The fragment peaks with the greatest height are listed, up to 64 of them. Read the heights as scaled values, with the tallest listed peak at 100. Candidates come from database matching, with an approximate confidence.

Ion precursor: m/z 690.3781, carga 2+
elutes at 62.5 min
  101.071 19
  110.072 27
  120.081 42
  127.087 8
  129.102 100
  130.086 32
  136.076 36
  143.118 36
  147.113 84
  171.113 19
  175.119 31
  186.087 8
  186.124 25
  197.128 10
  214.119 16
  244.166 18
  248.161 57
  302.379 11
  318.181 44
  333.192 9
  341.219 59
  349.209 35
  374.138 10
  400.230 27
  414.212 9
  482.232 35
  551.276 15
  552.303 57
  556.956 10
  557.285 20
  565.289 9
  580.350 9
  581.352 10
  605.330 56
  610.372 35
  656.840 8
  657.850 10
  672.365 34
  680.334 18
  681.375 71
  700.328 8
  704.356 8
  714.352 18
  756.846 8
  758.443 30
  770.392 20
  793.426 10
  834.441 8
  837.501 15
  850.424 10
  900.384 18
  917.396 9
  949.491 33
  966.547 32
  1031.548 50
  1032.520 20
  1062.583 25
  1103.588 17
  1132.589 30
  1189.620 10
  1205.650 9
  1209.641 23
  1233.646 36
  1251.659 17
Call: GIFLVRESETTK [confident]
Mods: none
Elemental formula: C61H102N16O20
Precursor mass error: -2.9 ppm
Protein: Tyrosine-protein kinase Yes (YES1, P07947)
Observed mass: 1378.742 Da
Order not shown by the fragments: G1-I2, R6-E7, S8-E9
Assigned peaks: 129.102 y_1-H2O, 147.113 y_1, 681.375 precursor-H2O^2, 248.161 y_2, 605.330 y_10^2, 1031.548 b_9, 318.181 b_3, 120.081 F immonium, 143.118 a_2, 1233.646 b_11, 349.209 y_3, 949.491 y_8, 130.086 y_1-NH3, 1132.589 b_10, 1062.583 y_9, 1209.641 y_10, 171.113 b_2, 850.424 y_7, 565.289 y_5, 1205.650 a_11

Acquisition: Sample from Homo sapiens. Experimental condition: material: cultured breast cancer cells. Cleaved with trypsin. These are HCD spectra.